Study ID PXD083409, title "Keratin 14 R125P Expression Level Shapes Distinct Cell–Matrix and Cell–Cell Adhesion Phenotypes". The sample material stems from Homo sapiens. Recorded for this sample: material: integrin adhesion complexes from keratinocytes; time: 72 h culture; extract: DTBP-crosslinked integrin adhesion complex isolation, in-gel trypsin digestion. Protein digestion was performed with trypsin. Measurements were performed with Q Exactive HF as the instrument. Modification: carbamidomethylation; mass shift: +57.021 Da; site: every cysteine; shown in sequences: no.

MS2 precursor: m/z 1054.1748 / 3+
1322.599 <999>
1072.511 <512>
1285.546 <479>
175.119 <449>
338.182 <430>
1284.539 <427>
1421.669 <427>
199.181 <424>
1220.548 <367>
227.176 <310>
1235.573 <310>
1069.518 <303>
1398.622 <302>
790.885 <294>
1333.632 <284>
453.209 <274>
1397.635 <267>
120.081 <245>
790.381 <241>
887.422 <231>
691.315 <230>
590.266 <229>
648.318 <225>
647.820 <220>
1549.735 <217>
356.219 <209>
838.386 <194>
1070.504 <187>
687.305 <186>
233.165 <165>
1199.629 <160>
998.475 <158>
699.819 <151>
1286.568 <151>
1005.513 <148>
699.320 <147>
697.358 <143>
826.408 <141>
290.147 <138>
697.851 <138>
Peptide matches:
1. LLEMNLM[Oxidation]HAPQVADAILGNQM[Oxidation]FTHYDR	weak
2. LLEM[Oxidation]NLMHAPQVADAILGNQM[Oxidation]FTHYDR	weak
The peaks do not settle the modification site.
Protein match: Clathrin heavy chain 1 (CLTC, Q00610) | Protein positions: 584-610 | Precursor neutral mass: 3159.503 Da
Fragment annotation, taking the likeliest candidate: immonium F = 120.081, y1 = 175.119, a2 = 199.181, b2 = 227.176, y2 = 290.147, b3 = 356.219, y3 = 453.209, y4 = 590.266, b11++ = 647.820, b11++ isotope = 648.318, y5 = 691.315, b12++ = 697.358, y11++ = 699.320, y11++ isotope = 699.819, b14++ = 790.381, b14++ isotope = 790.885, y6 = 838.386, b8 = 998.475, b9 = 1069.518, y10-CH4SO = 1220.548, y10 = 1284.539, y10 isotope = 1285.546, y11-CH4SO = 1333.632, y11 = 1397.635